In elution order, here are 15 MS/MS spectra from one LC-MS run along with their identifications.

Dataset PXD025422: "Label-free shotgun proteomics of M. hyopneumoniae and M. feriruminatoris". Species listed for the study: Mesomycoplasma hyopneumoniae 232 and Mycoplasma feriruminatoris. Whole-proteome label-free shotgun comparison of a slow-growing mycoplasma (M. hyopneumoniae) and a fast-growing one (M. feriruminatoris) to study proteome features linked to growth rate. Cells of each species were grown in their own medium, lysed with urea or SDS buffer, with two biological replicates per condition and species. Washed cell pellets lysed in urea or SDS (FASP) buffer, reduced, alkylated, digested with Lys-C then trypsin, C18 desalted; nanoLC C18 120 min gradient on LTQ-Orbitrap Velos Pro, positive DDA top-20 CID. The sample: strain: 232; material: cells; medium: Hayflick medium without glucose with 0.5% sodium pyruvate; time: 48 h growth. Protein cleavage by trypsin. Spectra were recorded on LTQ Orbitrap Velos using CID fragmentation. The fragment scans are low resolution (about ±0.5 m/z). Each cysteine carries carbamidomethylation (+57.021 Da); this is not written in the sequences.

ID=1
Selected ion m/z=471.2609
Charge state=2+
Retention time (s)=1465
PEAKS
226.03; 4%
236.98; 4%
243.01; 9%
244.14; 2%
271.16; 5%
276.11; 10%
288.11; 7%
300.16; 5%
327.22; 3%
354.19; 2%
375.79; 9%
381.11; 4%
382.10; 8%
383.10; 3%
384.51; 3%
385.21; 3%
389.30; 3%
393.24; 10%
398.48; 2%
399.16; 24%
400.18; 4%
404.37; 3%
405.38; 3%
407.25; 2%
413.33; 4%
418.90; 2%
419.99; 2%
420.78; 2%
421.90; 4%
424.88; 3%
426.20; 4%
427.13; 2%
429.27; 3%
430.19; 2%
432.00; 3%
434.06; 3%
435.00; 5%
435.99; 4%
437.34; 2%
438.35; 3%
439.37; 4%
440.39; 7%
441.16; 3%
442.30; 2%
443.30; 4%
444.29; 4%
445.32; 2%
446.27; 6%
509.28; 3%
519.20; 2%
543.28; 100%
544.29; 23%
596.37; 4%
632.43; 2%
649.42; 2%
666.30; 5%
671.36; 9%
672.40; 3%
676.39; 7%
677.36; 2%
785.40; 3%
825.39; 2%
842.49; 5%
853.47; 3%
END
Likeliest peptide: VGNQPGITR, probability 0.99
Peak labels:
276.11: y2
389.30: y3
446.27: y4
543.28: y5
671.36: y6
785.40: y7
393.24: y7++
842.49: y8
271.16: b3
399.16: b4
666.30: b7
825.39: y8-NH3
381.11: b4-H2O
382.10: b4-NH3
243.01: a3
383.10: b4-NH3 isotope
400.18: b4 isotope
544.29: y5 isotope
672.40: y6 isotope

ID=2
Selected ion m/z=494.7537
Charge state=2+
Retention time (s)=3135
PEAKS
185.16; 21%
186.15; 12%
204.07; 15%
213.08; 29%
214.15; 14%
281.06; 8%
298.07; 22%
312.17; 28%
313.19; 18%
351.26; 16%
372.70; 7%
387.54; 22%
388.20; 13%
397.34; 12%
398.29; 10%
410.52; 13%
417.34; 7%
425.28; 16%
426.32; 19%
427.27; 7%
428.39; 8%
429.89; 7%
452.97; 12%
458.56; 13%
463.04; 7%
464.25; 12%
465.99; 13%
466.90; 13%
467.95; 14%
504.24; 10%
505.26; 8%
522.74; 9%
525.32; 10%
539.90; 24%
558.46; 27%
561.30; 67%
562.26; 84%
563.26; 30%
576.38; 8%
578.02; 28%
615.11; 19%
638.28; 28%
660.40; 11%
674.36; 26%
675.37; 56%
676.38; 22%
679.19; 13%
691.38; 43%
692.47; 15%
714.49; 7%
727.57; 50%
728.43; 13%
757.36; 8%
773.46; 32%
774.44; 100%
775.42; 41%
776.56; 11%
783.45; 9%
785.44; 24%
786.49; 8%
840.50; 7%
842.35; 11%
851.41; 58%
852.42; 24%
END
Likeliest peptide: HCINLFGK, probability 0.99
Peak labels:
204.07: y2
351.26: y3
464.25: y4
691.38: y6
851.41: y7
426.32: y7++
298.07: b2
525.32: b4
638.28: b5
785.44: b6
842.35: b7
561.30: y5-NH3
674.36: y6-NH3
692.47: y6 isotope
786.49: b6 isotope
852.42: y7 isotope

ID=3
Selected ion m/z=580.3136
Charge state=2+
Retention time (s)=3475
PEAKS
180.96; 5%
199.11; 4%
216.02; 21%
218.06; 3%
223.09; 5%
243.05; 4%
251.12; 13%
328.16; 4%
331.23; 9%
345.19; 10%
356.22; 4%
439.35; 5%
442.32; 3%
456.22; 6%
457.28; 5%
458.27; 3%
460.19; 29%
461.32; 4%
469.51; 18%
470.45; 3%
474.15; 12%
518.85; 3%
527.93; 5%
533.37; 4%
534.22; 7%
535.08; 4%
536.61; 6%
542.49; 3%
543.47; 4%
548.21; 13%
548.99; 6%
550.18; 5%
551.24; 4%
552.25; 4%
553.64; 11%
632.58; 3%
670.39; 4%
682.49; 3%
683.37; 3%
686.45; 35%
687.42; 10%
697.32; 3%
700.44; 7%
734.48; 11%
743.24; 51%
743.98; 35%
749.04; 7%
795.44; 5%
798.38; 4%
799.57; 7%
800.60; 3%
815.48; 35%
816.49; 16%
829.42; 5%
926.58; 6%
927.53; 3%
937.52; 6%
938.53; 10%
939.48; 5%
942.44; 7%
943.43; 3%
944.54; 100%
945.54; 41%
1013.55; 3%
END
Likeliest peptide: SQEEIIEIAK, probability 0.99
Peak labels:
218.06: y2
331.23: y3
460.19: y4
686.45: y6
815.48: y7
944.54: y8
216.02: b2
345.19: b3
474.15: b4
700.44: b6
829.42: b7
942.44: b8
1013.55: b9
442.32: y4-H2O
926.58: y8-H2O
199.11: b2-NH3
328.16: b3-NH3
456.22: b4-H2O
461.32: y4 isotope
687.42: y6 isotope
816.49: y7 isotope
943.43: b8 isotope
945.54: y8 isotope

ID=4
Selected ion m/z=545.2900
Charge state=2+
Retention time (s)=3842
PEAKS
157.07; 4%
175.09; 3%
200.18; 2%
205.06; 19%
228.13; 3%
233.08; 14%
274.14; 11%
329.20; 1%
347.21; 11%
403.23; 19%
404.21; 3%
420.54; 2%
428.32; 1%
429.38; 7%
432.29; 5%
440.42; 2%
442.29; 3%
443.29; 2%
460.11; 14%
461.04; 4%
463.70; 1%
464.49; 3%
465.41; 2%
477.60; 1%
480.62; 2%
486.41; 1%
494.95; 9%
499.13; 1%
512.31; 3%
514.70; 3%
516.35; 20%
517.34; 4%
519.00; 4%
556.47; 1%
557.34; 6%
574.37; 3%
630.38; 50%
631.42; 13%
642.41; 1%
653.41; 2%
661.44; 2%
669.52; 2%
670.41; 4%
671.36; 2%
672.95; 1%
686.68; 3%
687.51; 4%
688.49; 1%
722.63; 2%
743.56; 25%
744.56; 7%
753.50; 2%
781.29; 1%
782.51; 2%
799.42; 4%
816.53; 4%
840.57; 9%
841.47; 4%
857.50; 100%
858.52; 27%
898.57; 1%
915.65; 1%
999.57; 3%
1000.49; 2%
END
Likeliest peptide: TMNLNLEVR, probability 0.99
Peak labels:
175.09: y1
274.14: y2
403.23: y3
516.35: y4
630.38: y5
743.56: y6
857.50: y7
429.38: y7++
494.95: y8++
233.08: b2
347.21: b3
460.11: b4
574.37: b5
687.51: b6
816.53: b7
157.07: y1-H2O
840.57: y7-NH3
442.29: b4-H2O
557.34: b5-NH3
670.41: b6-NH3
799.42: b7-NH3
205.06: a2
432.29: a4
404.21: y3 isotope
461.04: b4 isotope
517.34: y4 isotope
631.42: y5 isotope
671.36: b6-NH3 isotope
688.49: b6 isotope
744.56: y6 isotope
841.47: y7-NH3 isotope
858.52: y7 isotope

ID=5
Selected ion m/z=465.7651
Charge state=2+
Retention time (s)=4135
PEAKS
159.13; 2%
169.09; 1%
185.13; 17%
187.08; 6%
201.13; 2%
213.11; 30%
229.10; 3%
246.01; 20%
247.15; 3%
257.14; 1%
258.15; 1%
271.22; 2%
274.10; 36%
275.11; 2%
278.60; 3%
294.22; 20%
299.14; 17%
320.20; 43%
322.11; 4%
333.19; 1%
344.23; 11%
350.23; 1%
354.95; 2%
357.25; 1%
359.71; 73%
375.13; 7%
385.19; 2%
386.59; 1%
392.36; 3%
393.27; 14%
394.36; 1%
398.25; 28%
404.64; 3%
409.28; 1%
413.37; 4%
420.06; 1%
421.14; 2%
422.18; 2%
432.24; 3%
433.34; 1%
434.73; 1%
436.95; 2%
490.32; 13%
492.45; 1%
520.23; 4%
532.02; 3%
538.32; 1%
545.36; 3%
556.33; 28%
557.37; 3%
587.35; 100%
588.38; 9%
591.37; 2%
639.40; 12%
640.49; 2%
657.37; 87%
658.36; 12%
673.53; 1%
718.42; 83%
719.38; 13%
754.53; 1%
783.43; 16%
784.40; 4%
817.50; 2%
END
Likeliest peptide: IVMPPAFR, probability 0.99
Peak labels:
322.11: y2
393.27: y3
490.32: y4
246.01: y4++
587.35: y5
294.22: y5++
718.42: y6
359.71: y6++
213.11: b2
344.23: b3
520.23: b5-H2O
185.13: a2
413.37: a4
394.36: y3 isotope
588.38: y5 isotope
719.38: y6 isotope

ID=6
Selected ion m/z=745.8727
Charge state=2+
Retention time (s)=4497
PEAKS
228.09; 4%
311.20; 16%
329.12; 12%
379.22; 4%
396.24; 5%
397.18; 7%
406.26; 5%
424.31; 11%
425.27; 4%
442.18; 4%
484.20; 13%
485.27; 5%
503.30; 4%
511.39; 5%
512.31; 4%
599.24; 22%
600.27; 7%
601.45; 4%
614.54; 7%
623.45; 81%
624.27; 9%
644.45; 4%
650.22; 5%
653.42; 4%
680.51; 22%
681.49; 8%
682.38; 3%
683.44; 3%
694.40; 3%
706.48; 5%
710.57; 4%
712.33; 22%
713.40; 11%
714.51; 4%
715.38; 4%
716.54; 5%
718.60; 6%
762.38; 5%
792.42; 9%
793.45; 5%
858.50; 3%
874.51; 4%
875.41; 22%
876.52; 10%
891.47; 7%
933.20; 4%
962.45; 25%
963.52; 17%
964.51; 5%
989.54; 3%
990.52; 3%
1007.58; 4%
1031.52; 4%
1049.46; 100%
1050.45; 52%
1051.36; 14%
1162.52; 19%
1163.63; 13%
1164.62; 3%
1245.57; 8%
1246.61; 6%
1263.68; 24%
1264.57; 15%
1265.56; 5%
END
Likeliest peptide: INTISSYLDSSYK, probability 0.99
Peak labels:
397.18: y3
484.20: y4
599.24: y5
712.33: y6
875.41: y7
962.45: y8
1049.46: y9
1162.52: y10
1263.68: y11
228.09: b2
329.12: b3
442.18: b4
1007.58: b9
379.22: y3-H2O
694.40: y6-H2O
1031.52: y9-H2O
1245.57: y11-H2O
623.45: y11-H2O++
680.51: y12-H2O++
311.20: b3-H2O
424.31: b4-H2O
511.39: b5-H2O
762.38: b7-NH3
874.51: b8-H2O
989.54: b9-H2O
485.27: y4 isotope
600.27: y5 isotope
713.40: y6 isotope
876.52: y7 isotope
963.52: y8 isotope
1050.45: y9 isotope
1163.63: y10 isotope
1264.57: y11 isotope

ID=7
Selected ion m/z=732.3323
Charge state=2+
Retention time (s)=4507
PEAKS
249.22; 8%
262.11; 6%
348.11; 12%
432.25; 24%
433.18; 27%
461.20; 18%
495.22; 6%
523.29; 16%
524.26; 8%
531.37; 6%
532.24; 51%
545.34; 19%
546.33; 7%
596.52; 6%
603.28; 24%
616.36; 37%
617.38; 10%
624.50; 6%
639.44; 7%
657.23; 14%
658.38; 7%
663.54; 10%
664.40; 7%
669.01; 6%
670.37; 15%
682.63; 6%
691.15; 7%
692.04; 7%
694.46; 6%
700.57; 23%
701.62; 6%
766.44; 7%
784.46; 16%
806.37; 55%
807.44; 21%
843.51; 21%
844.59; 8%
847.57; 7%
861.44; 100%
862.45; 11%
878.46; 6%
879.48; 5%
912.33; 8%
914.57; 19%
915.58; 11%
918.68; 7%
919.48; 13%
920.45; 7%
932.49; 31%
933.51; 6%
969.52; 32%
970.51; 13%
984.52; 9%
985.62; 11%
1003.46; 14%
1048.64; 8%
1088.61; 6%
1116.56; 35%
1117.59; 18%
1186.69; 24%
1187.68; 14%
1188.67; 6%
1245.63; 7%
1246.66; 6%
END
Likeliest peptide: M[+15.9949]AEFGQNFFQTK, probability 0.90
Peak labels:
523.29: y4
670.37: y5
784.46: y6
912.33: y7
969.52: y8
1116.56: y9
1245.63: y10
348.11: b3
495.22: b4
1088.61: b9
766.44: y6-H2O
970.51: y8 isotope
1117.59: y9 isotope
1246.66: y10 isotope

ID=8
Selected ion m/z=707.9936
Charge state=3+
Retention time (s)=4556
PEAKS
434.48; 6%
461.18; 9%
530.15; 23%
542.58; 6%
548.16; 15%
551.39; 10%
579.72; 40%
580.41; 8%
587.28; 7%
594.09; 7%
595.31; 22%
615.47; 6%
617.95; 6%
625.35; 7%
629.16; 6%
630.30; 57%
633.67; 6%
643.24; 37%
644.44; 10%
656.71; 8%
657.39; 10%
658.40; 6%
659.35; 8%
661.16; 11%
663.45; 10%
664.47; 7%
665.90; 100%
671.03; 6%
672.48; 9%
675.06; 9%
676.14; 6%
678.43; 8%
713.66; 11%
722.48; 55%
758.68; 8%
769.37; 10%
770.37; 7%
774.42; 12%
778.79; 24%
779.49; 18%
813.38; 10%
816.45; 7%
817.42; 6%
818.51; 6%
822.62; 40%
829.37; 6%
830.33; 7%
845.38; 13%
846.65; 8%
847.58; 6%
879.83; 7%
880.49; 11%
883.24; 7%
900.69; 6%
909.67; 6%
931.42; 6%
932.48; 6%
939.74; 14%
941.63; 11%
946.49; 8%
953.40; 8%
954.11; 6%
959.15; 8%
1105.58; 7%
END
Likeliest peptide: ESFDSIIATGSNSAM[+15.9949]PHWR, probability 0.99
Peak labels:
595.31: y4
813.38: y6
551.39: y9++
579.72: y10++
630.30: y11++
665.90: y12++
722.48: y13++
778.79: y14++
822.62: y15++
879.83: y16++
953.40: y17++
461.18: b4-H2O
548.16: b5-H2O
774.42: b7-H2O
845.38: b8-H2O
946.49: b9-H2O

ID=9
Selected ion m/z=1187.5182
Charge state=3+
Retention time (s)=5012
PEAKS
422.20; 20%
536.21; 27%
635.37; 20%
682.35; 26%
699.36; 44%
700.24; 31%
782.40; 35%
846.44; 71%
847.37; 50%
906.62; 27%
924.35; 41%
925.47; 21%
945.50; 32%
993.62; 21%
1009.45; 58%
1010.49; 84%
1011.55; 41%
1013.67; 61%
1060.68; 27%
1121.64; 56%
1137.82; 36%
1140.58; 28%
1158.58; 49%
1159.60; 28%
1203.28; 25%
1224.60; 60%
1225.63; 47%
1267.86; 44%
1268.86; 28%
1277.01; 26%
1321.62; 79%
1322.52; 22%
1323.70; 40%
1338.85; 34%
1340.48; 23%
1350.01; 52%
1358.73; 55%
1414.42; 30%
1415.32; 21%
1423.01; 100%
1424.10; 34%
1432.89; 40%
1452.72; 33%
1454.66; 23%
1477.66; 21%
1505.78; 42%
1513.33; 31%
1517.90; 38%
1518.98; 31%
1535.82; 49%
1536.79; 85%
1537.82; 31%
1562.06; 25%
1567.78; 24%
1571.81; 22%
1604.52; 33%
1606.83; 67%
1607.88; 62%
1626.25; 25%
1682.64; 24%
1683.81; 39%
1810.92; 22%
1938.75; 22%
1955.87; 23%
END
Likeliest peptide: SHMPQETISFYTIAGSQDDNNSQYFYNGAM[+15.9949]K, probability 0.99
Peak labels:
422.20: y4
536.21: y5
699.36: y6
846.44: y7
1009.45: y8
1224.60: y10
1452.72: y12
1567.78: y13
1682.64: y14
1810.92: y15
1013.67: y18++
924.35: b8
1158.58: b10
1321.62: b11
1535.82: b13
1606.83: b14
1277.01: b23++
1513.33: b26++
1140.58: b10-H2O
682.35: y6-NH3 or a6
925.47: b8 isotope
1159.60: b10 isotope
1225.63: y10 isotope
1322.52: b11 isotope
1607.88: b14 isotope

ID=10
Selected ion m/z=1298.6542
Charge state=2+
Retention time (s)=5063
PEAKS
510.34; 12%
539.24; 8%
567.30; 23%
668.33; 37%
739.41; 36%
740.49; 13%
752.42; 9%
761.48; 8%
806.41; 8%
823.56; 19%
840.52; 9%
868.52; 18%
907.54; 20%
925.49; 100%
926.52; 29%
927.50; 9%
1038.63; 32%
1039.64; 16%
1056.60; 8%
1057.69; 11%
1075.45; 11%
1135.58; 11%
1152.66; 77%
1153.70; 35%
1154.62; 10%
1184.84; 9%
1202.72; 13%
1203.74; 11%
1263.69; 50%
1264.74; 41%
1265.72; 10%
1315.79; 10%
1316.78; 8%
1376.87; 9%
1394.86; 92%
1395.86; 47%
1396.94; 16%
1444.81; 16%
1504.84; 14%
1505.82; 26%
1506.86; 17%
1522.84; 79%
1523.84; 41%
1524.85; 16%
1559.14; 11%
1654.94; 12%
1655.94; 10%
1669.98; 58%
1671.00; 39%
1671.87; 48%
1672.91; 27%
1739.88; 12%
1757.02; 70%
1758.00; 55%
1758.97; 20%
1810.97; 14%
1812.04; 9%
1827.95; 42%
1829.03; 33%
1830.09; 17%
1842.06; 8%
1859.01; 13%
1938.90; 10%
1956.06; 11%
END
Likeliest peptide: VAIENNQASFQIENLGEATGYTVK, probability 0.99
Peak labels:
567.30: y5
668.33: y6
739.41: y7
868.52: y8
925.49: y9
1038.63: y10
1152.66: y11
1394.86: y13
1522.84: y14
761.48: y14++
1669.98: y15
1757.02: y16
1827.95: y17
1956.06: y18
840.52: b8
927.50: b9
1202.72: b11
1315.79: b12
1444.81: b13
1671.87: b15
907.54: y9-H2O
1135.58: y11-NH3
1504.84: y14-H2O
1505.82: y14-NH3
1739.88: y16-NH3
1810.97: y17-NH3
1938.90: y18-NH3
752.42: b7-NH3
823.56: b8-NH3
1056.60: b10-H2O
1057.69: b10-NH3
1654.94: b15-NH3
510.34: y4 or b5-NH3
740.49: y7 isotope
926.52: y9 isotope
1039.64: y10 isotope
1153.70: y11 isotope
1203.74: b11 isotope
1316.78: b12 isotope
1395.86: y13 isotope
1506.86: y14-NH3 isotope
1523.84: y14 isotope
1655.94: b15-NH3 isotope
1671.00: y15 isotope
1672.91: b15 isotope
1758.00: y16 isotope
1812.04: y17-NH3 isotope
1829.03: y17 isotope

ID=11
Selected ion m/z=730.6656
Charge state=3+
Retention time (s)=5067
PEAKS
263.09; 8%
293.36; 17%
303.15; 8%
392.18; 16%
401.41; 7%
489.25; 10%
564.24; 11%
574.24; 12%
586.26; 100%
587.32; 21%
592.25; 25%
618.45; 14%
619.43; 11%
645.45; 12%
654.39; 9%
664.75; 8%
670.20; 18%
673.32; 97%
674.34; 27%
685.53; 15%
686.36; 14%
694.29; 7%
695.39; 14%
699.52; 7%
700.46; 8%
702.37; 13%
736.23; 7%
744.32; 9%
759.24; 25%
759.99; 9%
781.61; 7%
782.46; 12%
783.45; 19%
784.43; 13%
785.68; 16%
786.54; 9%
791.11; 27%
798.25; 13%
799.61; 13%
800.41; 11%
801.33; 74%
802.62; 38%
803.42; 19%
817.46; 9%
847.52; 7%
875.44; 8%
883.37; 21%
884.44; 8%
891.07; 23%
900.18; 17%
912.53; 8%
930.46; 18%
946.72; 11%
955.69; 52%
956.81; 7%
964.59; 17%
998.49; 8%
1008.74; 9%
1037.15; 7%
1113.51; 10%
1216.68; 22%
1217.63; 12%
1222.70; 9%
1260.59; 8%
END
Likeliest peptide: VYESLQYDDFEGASPWQR, probability 0.99
Peak labels:
303.15: y2
489.25: y3
586.26: y4
673.32: y5
744.32: y6
801.33: y7
401.41: y7++
930.46: y8
654.39: y11++
736.23: y12++
900.18: y15++
964.59: y16++
263.09: b2
392.18: b3
592.25: b5
883.37: b7
998.49: b8
1113.51: b9
1260.59: b10
695.39: b11++
759.24: b13++
802.62: b14++
1008.74: b17++
847.52: y14-H2O++
1037.15: y17-H2O++
574.24: b5-H2O
702.37: b6-H2O
564.24: a5
587.32: y4 isotope
674.34: y5 isotope
884.44: b7 isotope

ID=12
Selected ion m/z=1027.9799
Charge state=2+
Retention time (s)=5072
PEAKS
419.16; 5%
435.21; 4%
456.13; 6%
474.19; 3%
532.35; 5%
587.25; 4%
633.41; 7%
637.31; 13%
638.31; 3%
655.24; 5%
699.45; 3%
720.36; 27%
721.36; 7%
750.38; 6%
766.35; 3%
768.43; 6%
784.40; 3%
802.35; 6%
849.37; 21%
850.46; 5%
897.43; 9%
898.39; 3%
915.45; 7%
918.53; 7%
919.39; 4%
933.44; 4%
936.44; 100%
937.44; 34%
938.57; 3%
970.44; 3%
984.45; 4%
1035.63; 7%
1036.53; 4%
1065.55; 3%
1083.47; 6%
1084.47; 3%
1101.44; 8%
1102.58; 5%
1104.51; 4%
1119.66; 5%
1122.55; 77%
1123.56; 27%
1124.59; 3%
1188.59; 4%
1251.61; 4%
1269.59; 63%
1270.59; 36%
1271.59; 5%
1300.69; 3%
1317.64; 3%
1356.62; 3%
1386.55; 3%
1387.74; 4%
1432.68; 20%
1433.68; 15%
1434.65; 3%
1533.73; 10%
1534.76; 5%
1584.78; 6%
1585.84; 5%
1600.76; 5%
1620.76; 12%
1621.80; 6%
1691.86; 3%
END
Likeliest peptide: ISYASTYFSVSESTLEDR, probability 0.99
Peak labels:
419.16: y3
532.35: y4
633.41: y5
720.36: y6
849.37: y7
936.44: y8
1035.63: y9
1122.55: y10
1269.59: y11
1432.68: y12
1533.73: y13
1620.76: y14
1691.86: y15
435.21: b4
933.44: b8
1119.66: b10
918.53: y8-H2O
1104.51: y10-H2O
1251.61: y11-H2O
768.43: b7-H2O
915.45: b8-H2O
1188.59: b11-H2O
1317.64: b12-H2O
721.36: y6 isotope
850.46: y7 isotope
937.44: y8 isotope
1036.53: y9 isotope
1123.56: y10 isotope
1270.59: y11 isotope
1433.68: y12 isotope
1534.76: y13 isotope
1621.80: y14 isotope

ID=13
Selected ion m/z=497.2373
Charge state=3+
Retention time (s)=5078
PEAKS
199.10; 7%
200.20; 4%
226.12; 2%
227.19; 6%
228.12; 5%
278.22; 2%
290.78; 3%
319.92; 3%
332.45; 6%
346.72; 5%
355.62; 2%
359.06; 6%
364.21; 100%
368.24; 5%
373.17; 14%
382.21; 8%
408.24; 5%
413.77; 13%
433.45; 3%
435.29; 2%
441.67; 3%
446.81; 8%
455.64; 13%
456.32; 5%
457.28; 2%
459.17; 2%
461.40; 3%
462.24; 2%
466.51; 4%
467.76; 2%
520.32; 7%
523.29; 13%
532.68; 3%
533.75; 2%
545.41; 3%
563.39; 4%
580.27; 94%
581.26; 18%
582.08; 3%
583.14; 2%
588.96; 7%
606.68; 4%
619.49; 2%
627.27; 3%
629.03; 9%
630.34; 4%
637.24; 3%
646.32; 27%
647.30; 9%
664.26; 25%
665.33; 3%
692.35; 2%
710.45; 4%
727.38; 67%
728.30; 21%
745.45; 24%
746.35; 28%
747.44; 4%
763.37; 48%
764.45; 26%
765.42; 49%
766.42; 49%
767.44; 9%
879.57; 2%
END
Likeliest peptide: YNEIGSVFGDFNK, probability 0.99
Peak labels:
408.24: y3
523.29: y4
580.27: y5
727.38: y6
364.21: y6++
413.77: y7++
278.22: b2
520.32: b4
763.37: b7
382.21: b7++
455.64: b8++
646.32: b6-H2O
745.45: b7-H2O
746.35: b7-NH3
373.17: b7-H2O++
664.26: b6 or y12++
581.26: y5 isotope
647.30: b6-H2O isotope
728.30: y6 isotope
747.44: b7-NH3 isotope
764.45: b7 isotope

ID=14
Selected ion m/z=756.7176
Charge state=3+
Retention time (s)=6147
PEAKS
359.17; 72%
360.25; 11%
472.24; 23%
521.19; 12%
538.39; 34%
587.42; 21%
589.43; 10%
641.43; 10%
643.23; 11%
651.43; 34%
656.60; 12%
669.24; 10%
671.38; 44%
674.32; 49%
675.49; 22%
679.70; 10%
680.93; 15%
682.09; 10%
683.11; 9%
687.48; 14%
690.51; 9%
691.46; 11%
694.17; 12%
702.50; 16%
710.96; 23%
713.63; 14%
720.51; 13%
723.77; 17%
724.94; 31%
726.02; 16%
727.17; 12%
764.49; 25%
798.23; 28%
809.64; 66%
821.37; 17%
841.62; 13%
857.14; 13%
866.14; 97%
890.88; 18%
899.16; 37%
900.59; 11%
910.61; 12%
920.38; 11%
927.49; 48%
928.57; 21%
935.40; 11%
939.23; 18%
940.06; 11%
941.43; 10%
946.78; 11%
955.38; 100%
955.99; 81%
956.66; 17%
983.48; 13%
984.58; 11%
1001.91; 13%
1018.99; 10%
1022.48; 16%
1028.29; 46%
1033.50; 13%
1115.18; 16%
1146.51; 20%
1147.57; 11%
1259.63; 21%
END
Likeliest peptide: VNPNILLYGDFSNFSDLPSR, probability 0.99
Peak labels:
359.17: y3
472.24: y4
587.42: y5
674.32: y6
821.37: y7
935.40: y8
1022.48: y9
671.38: y12++
809.64: y14++
866.14: y15++
1028.29: y18++
538.39: b5
651.43: b6
764.49: b7
927.49: b8
798.23: b14++
841.62: b15++
899.16: b16++
955.38: b17++
360.25: y3 isotope
675.49: y6 isotope
928.57: b8 isotope

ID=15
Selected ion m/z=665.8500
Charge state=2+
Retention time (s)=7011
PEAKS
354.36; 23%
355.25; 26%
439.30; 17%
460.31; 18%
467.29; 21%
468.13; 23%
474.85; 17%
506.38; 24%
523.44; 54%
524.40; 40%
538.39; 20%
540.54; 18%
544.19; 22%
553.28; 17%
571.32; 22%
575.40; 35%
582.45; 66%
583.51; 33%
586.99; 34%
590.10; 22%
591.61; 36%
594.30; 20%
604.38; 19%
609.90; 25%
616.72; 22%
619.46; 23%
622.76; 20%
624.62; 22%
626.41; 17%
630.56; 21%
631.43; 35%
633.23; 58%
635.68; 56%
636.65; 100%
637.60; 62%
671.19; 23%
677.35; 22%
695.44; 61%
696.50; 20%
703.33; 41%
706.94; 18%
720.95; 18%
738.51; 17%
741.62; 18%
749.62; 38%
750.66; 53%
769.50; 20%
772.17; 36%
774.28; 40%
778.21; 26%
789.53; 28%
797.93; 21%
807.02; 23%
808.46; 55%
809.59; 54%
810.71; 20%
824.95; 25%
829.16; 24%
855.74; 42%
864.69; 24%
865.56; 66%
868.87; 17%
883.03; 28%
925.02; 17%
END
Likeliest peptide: [-17.0265]-QEILDLINFDK, probability 0.95
Peak labels:
523.44: y4
636.65: y5
749.62: y6
864.69: y7
354.36: b3
467.29: b4
582.45: b5
695.44: b6
808.46: b7
506.38: y4-NH3
583.51: b5 isotope
696.50: b6 isotope